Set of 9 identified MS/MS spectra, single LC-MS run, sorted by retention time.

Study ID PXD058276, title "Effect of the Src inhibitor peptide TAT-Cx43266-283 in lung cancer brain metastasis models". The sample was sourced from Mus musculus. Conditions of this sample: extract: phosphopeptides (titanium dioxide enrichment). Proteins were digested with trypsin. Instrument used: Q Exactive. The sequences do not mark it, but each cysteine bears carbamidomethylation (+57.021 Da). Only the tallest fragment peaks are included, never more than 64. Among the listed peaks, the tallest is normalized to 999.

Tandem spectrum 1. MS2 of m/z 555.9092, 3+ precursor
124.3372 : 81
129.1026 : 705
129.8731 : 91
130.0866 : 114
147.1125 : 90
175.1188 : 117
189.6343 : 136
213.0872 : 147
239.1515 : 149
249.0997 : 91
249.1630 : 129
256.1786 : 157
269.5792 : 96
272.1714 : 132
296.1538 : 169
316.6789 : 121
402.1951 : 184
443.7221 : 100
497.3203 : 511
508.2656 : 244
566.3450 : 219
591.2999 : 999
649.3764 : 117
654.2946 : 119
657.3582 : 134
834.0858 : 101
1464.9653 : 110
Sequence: VRHDT(+79.97)PDTS(+79.97)PPRK
Chance of being right: 0.98
Close rivals: none close
Assigned peaks: y1-18 = 129.10; y1-17 = 130.09; y1 = 147.11; internal-PD = 213.09; b2-17 = 239.15; y4^2 = 249.16; b2 = 256.18; b5-98^2 = 296.15; b7-98^2 = 402.20; y4 = 497.32; b4 = 508.27; y5-98 = 566.35; b5-98 = 591.30

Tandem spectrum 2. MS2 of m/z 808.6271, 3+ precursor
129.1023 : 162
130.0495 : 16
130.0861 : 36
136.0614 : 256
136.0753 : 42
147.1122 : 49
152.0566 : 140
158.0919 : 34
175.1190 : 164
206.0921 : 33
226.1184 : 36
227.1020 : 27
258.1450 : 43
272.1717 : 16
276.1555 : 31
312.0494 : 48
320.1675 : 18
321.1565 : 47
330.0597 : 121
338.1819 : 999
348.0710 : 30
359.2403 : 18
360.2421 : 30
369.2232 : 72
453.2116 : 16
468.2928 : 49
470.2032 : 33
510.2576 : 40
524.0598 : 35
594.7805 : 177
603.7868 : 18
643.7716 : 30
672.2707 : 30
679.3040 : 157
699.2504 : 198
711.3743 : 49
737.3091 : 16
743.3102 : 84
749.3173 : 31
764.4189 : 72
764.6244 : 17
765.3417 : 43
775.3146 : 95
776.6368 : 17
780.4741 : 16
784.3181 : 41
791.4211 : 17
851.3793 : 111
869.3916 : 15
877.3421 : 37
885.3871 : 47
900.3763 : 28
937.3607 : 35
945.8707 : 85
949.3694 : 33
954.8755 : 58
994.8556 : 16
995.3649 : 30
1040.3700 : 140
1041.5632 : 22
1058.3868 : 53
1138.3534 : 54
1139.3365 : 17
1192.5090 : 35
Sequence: (-17.03)-QSDRCS(+79.97)PEDFRHS(+79.97)PEDYR
Chance of being right: 0.90
Close rivals: none close
Assigned peaks: immonium Y = 136.08; y1-17 = 158.09; y1 = 175.12; internal-PE = 227.10; y2-17 = 321.16; y2 = 338.18; y3 = 453.21; b4 = 470.20; y9-98^2 = 594.78; y9^2 = 643.77; b11-98^2 = 672.27; y5 = 679.30; b6-98 = 699.25; y12-98^2 = 765.34; y7-98 = 885.39; b15-98^2 = 937.36; b16-98^2 = 994.86; b16-98^2 13C = 995.36; b9-98 = 1040.37; b9 = 1138.35

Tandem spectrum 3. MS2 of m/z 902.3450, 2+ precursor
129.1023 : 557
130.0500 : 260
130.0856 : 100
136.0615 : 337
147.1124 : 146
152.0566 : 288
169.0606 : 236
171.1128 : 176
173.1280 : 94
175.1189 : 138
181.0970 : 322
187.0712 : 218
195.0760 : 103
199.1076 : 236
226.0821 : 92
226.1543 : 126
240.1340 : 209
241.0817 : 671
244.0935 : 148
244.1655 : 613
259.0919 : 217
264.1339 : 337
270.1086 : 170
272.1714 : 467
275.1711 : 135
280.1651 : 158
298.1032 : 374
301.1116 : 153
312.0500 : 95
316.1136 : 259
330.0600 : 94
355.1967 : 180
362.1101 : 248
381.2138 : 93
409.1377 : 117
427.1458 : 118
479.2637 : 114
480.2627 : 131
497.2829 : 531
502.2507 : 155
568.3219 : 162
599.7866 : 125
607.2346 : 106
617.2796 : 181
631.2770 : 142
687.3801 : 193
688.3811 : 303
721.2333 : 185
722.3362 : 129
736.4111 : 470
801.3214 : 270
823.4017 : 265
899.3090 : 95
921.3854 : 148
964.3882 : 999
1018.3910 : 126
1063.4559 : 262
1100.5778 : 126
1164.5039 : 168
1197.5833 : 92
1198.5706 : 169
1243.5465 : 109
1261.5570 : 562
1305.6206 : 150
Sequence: EGEEPTVYS(+79.97)DDEEPK
Chance of being right: 0.99
Close rivals: none close
Assigned peaks: y1-18 = 129.10; y1-17 = 130.09; y1 = 147.11; b2-18 = 169.06; b2 = 187.07; y2-18 = 226.15; y2 = 244.17; b3-18 = 298.10; b3 = 316.11; y3-18 = 355.20; b4-18 = 427.15; y4 = 502.25; y5 = 617.28; y11-98^2 = 631.28; y7-98 = 801.32; y7 = 899.31; y8-98 = 964.39; y9-98 = 1063.46; y10-98 = 1164.50; y11-98 = 1261.56

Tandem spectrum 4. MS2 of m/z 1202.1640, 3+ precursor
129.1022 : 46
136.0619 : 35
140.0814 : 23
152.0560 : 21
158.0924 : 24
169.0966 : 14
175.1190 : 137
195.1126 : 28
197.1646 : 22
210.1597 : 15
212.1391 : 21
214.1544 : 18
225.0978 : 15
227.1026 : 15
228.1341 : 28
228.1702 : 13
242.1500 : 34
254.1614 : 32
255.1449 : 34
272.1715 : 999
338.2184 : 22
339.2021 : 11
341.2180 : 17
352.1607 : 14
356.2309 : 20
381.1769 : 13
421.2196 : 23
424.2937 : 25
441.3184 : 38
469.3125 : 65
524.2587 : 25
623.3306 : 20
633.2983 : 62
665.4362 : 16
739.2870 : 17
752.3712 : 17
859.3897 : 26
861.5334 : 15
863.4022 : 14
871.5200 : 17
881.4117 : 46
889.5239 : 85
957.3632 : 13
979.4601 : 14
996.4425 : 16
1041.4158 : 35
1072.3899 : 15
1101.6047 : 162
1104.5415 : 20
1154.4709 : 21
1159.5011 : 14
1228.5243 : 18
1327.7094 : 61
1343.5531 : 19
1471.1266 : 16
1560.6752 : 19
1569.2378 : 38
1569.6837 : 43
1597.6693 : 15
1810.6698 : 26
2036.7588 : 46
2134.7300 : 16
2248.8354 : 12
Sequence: KVQIPVSHPDPEPVS(+79.97)DNEDDS(+79.97)YDEEVHDPR
Chance of being right: 0.99
Close rivals: none close
Assigned peaks: y1-17 = 158.09; y1 = 175.12; b2-18 = 210.16; internal-QI-28 = 214.15; internal-SH = 225.10; internal-PE = 227.10; internal-VQ = 228.13; b2 = 228.17; internal-QI = 242.15; y2-18 = 254.16; y2-17 = 255.14; y2 = 272.17; b3-18 = 338.22; b3-17 = 339.20; internal-VQI = 341.22; internal-VHD = 352.16; b3 = 356.23; internal-PVSH = 421.22; a4 = 441.32; b4 = 469.31; y4 = 524.26; y5 = 623.33; internal-PVSHPD = 633.30; b6 = 665.44; y6 = 752.37; a8 = 861.53; y7-18 = 863.40; b8-18 = 871.52; y7 = 881.41; b8 = 889.52; y8 = 996.44; b10 = 1101.60; y9 = 1159.50; y10-98 = 1228.52; b12 = 1327.71; y11-98 = 1343.55; b27-98^2 = 1560.68

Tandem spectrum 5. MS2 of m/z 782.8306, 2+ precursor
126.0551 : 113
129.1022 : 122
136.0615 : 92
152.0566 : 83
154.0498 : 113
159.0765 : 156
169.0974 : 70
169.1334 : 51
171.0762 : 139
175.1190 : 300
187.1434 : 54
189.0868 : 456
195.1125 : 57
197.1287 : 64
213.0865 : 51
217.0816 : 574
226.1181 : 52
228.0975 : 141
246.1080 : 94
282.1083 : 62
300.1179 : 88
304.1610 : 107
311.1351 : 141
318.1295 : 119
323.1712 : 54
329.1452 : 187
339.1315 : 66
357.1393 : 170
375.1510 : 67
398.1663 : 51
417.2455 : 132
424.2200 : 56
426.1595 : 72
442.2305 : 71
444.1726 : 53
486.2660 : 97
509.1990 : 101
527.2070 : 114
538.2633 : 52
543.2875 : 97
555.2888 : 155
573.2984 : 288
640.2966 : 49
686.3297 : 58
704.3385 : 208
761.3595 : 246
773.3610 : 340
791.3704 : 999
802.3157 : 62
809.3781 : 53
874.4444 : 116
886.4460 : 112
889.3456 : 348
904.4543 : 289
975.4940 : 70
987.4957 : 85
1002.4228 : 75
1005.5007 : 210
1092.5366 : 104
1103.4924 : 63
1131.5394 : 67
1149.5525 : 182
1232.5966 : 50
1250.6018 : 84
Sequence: SETGSTISMSS(+79.97)LER
Chance of being right: 0.95
Close rivals: none close
Assigned peaks: internal-TG = 159.08; y1 = 175.12; a2 = 189.09; b2 = 217.08; internal-TGS-18 = 228.10; internal-TGS = 246.11; b3-18 = 300.12; y2 = 304.16; b3 = 318.13; b4-18 = 357.14; b4 = 375.15; y3 = 417.25; b5-18 = 444.17; y4-98 = 486.27; y5-98 = 573.30; y6-98 = 704.34; y7-98 = 791.37; y6 = 802.32; y7 = 889.35; y8-98 = 904.45; y8 = 1002.42; y9-98 = 1005.50; y10-98 = 1092.54; y11-98 = 1149.55; y12-98 = 1250.60

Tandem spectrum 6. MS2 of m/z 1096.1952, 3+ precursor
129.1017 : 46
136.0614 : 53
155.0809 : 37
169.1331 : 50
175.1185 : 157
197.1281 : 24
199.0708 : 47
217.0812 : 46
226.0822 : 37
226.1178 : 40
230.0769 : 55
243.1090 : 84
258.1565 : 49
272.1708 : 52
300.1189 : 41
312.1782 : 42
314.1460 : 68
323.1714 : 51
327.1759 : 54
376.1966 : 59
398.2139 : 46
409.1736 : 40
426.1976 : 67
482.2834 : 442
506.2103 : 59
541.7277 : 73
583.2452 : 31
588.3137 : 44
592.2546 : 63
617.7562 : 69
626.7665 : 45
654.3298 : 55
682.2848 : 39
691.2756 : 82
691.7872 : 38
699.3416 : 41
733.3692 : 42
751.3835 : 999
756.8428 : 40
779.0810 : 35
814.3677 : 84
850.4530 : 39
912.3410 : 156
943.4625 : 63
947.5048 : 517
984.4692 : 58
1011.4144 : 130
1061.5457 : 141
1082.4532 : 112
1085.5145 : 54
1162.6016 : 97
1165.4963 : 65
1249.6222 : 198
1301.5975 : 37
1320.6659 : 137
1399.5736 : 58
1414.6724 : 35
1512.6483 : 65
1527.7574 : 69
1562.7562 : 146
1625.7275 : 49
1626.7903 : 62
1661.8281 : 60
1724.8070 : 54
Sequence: RTS(+79.97)AETADVATSELLVNQASTNPVPGDGLHR
Chance of being right: 0.85
Close rivals: RTSAET(+79.97)ADVATSELLVNQASTNPVPGDGLHR [0.05]; RT(+79.97)SAETADVATSELLVNQASTNPVPGDGLHR [0.05]
These differ only in where the modification sits.
Assigned peaks, assuming the first: internal-PG = 155.08; internal-PV-28 = 169.13; y1 = 175.12; internal-PV = 197.13; internal-SE-18 = 199.07; internal-SE = 217.08; internal-GDG = 230.08; internal-NQ = 243.11; b2 = 258.16; y2 = 312.18; internal-NQA = 314.15; b3-98 = 327.18; y7^2 = 376.20; b4-98 = 398.21; y4 = 482.28; b9^2 = 506.21; b10^2 = 541.73; b11-18^2 = 583.25; b11^2 = 592.25; b12-18^2 = 626.77; y6 = 654.33; b13-18^2 = 691.28; b7-98 = 699.34; y7-18 = 733.37; y7 = 751.38; b8-98 = 814.37; y8 = 850.45; b8 = 912.34; y9 = 947.50; b10-98 = 984.47; b9 = 1011.41; y10 = 1061.55; b10 = 1082.45; b11-98 = 1085.51; y11 = 1162.60; b11-18 = 1165.50; y12 = 1249.62; b13-98 = 1301.60; y13 = 1320.67; b13 = 1399.57; b14-98 = 1414.67; b14 = 1512.65; b15-98 = 1527.76; y15 = 1562.76; b15 = 1625.73; y16 = 1661.83; b16 = 1724.81

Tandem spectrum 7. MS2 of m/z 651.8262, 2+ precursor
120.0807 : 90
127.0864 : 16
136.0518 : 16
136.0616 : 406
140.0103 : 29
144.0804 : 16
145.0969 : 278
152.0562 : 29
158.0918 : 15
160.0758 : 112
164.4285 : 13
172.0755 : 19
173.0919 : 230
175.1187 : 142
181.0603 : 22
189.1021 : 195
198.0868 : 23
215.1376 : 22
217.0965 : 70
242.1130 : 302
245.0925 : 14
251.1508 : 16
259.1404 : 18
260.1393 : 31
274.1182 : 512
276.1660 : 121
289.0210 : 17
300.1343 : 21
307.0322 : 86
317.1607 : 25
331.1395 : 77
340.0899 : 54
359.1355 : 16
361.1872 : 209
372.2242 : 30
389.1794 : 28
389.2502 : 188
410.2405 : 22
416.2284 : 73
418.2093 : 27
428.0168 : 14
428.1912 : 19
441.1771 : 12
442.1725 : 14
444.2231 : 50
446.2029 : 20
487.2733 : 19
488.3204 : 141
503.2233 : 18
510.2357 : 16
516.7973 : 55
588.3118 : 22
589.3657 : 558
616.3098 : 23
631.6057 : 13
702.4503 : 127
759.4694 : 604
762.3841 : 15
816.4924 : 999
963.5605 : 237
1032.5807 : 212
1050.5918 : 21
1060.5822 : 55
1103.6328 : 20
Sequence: TAS(+79.97)FGGITVLTR
Chance of being right: 0.99
Close rivals: none close
Assigned peaks: immonium F = 120.08; a2 = 145.10; y1-17 = 158.09; b2 = 173.09; y1 = 175.12; internal-IT = 215.14; b3-98 = 242.11; y2-17 = 259.14; y2 = 276.17; b3 = 340.09; y3-17 = 372.22; b4-98 = 389.18; y3 = 389.25; b5-98 = 446.20; y4 = 488.32; b6-98 = 503.22; y10-98^2 = 516.80; y5 = 589.37; b7-98 = 616.31; y6 = 702.45; y7 = 759.47; y8 = 816.49; y9 = 963.56; y10-98 = 1032.58

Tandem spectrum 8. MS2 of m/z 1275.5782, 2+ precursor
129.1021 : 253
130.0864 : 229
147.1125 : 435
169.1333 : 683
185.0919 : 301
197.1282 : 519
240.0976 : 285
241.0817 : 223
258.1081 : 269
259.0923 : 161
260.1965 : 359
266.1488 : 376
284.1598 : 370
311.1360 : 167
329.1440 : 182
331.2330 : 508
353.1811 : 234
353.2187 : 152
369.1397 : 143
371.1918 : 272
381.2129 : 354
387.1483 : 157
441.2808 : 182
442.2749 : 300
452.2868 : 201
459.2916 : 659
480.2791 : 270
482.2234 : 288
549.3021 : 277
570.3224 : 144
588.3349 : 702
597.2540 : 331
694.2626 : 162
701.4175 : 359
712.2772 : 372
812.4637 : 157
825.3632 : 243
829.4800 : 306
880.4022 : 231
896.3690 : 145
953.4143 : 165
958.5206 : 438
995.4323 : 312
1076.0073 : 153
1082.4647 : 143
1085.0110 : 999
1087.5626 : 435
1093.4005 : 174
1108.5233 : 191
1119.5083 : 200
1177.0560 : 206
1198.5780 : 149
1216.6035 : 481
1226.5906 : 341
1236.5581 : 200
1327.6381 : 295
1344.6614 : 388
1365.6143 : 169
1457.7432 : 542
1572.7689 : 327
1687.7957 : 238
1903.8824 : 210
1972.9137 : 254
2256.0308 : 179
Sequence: VPSPVS(+79.97)SEDDLQEEEQLEQAIK
Chance of being right: 0.85
Close rivals: VPSPVSS(+79.97)EDDLQEEEQLEQAIK [0.10]
These differ only in where the modification sits.
Assigned peaks, assuming the first: y1-18 = 129.10; y1-17 = 130.09; y1 = 147.11; a2 = 169.13; internal-PS = 185.09; b2 = 197.13; internal-QE-18 = 240.10; internal-EE-18 = 241.08; internal-QE = 258.11; internal-EE = 259.09; y2 = 260.20; b3-18 = 266.15; b3 = 284.16; internal-EQA-18 = 311.14; internal-EQA = 329.14; y3 = 331.23; internal-LQE-18 = 353.18; a4 = 353.22; internal-QEE-18 = 369.14; internal-LQE = 371.19; b4 = 381.21; internal-QEE = 387.15; y4-18 = 441.28; a5 = 452.29; y4 = 459.29; b5 = 480.28; b6-98 = 549.30; y5-18 = 570.32; y5 = 588.33; y6 = 701.42; y7 = 829.48; b9-98 = 880.40; y8 = 958.52; b10-98 = 995.43; y19-98^2 = 1085.01; y9 = 1087.56; b10 = 1093.40; b11-98 = 1108.52; y21-98^2 = 1177.06; y10 = 1216.60; precursor-98^2 = 1226.59; y11-17 = 1327.64; y11 = 1344.66; b13-98 = 1365.61; y12 = 1457.74; y13 = 1572.77; y14 = 1687.80; y16 = 1903.88; y20-98 = 2256.03

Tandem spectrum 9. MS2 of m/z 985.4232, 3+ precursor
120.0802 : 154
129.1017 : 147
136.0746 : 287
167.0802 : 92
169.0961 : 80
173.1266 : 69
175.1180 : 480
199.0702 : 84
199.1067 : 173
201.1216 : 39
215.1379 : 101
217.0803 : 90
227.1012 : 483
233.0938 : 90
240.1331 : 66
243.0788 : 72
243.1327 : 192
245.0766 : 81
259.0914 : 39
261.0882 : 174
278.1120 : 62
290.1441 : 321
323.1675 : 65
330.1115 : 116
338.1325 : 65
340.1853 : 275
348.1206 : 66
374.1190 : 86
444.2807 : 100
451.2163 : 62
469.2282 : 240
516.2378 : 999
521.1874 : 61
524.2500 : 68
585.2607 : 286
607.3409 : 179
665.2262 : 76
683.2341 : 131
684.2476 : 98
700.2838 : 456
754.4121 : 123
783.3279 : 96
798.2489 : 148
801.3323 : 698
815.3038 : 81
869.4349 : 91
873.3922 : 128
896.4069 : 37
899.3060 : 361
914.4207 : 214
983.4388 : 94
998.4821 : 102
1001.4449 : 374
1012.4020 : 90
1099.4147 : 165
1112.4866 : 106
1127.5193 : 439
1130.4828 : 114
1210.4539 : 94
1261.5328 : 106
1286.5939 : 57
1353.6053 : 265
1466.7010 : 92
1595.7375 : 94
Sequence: KTTLYFDEEPELEMESLTDS(+79.97)PEDR
Chance of being right: 0.99
Close rivals: none close
Assigned peaks: immonium F = 120.08; immonium Y = 136.07; internal-SL-28 = 173.13; y1 = 175.12; internal-ES-18 = 199.07; internal-EP-28 = 199.11; internal-SL = 201.12; internal-TL = 215.14; internal-ES = 217.08; internal-EP = 227.10; internal-EM-28 = 233.09; internal-EM-18 = 243.08; internal-EL = 243.13; internal-DE = 245.08; internal-EE = 259.09; internal-EM = 261.09; y2 = 290.14; internal-MES-18 = 330.11; internal-PEL = 340.19; internal-MES = 348.12; internal-DEE = 374.12; b4 = 444.28; internal-EPEL = 469.23; y4 = 516.24; internal-FDEE = 521.19; y5-98 = 585.26; b5 = 607.34; y5-18 = 665.23; y5 = 683.23; y6-98 = 700.28; b6 = 754.41; y6 = 798.25; y13^2 = 801.33; b7 = 869.43; y7 = 899.31; y8-98 = 914.42; b8 = 998.48; y9-98 = 1001.44; y8 = 1012.40; y9 = 1099.41; b9 = 1127.52; y10-98 = 1130.48; y10-18 = 1210.45; y11-98 = 1261.53; b11 = 1353.61; b12 = 1466.70; b13 = 1595.74